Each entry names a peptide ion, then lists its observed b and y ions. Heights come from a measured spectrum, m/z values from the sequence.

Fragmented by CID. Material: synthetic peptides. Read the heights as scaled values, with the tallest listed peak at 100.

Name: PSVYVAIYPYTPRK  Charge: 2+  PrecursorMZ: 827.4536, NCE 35
284.160 4 b3
303.214 1 y2
400.267 7 y3
447.224 13 b4
501.314 8 y4
519.293 3 y8++
546.292 19 b5
604.345 2 y10++
617.329 32 b6
664.378 4 y5
685.877 3 y11++
730.413 33 b7
735.411 7 y12++
754.401 7 b13++
761.430 100 y6
778.927 6 y13++
893.477 21 b8
924.494 97 y7
990.529 1 b9
1037.578 44 y8
1108.615 63 y9
1153.593 3 b10
1207.683 16 y10
1254.641 5 b11
1351.693 1 b12
1370.747 8 y11
1469.815 1 y12
1507.794 1 b13
1556.847 1 y13

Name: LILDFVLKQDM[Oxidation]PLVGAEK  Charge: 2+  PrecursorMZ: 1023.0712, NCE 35
340.259 2 b3
347.193 3 y3
404.214 48 y4
455.286 8 b4
488.244 2 y9++
503.282 21 y5
552.274 2 y10++
593.348 2 b10++
602.355 12 b5
616.321 6 y11++
616.366 6 y6
666.865 2 b11++
701.423 61 b6
713.419 65 y7
715.392 7 b12++
722.397 3 y13++
771.934 5 b13++
814.507 37 b7
821.468 9 b14++
849.979 3 b15++
853.445 14 y15++
860.455 71 y8
885.497 6 b16++
909.987 27 y16++
942.602 19 b8
966.529 7 y17++
975.482 42 y9
1070.661 35 b9
1103.540 72 y10
1185.688 100 b10
1231.635 78 y11
1332.723 50 b11
1344.719 71 y12
1429.776 2 b12
1443.788 18 y13
1542.860 17 b13
1590.856 6 y14
1641.928 57 b14
1698.950 6 b15
1705.883 10 y15
1769.987 11 b16
1818.967 3 y16
1899.030 6 b17

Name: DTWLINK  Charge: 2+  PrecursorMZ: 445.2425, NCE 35
147.113 2 y1
217.082 31 b2
244.166 4 y4++
261.156 14 y2
337.205 12 y5++
374.240 30 y3
387.729 3 y6++
403.161 12 b3
487.324 37 y4
516.245 19 b4
629.329 14 b5
673.403 100 y5
743.372 4 b6
774.451 1 y6

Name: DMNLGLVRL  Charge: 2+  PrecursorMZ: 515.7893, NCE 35
247.075 8 b2
279.192 1 y5++
288.203 31 y2
361.118 23 b3
387.271 30 y3
392.756 8 y7++
450.242 64 b8++
458.276 8 y8++
474.202 48 b4
500.355 13 y4
531.223 4 b5
557.377 100 y5
644.307 14 b6
670.461 16 y6
743.376 11 b7
784.504 29 y7
899.477 18 b8
915.544 1 y8

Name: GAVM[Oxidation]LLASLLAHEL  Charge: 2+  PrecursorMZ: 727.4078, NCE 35
228.134 1 b3
261.145 3 y2
375.170 1 b4
398.203 3 y3
427.243 1 y8++
469.241 6 y4
488.254 1 b5
540.327 5 y10++
582.325 9 y5
597.339 14 b12++
601.338 6 b6
661.860 100 b13++
663.378 5 y12++
672.375 5 b7
695.409 8 y6
698.897 30 y13++
759.407 2 b8
782.441 5 y7
853.478 7 y8
872.491 3 b9
966.562 2 y9
985.575 5 b10
1056.612 5 b11
1079.646 1 y10
1193.671 5 b12
1226.681 1 y11
1322.714 5 b13
1325.750 1 y12

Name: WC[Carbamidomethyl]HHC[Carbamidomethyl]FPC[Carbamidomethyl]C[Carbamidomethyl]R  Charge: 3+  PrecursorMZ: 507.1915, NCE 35
168.078 1 y2++
175.119 3 y1
248.094 1 y3++
296.620 21 y4++
311.121 3 b4++
335.150 3 y2
347.117 8 b2
370.154 10 y5++
391.137 10 b5++
450.170 12 y6++
464.671 61 b6++
484.176 6 b3
495.180 26 y3
513.197 1 b7++
518.699 13 y7++
587.229 72 y8++
592.233 100 y4
593.212 21 b8++
621.235 7 b4
667.244 42 y9++
673.228 4 b9++
739.301 11 y5
781.266 9 b5
899.332 5 y6
928.334 3 b6
1036.391 2 y7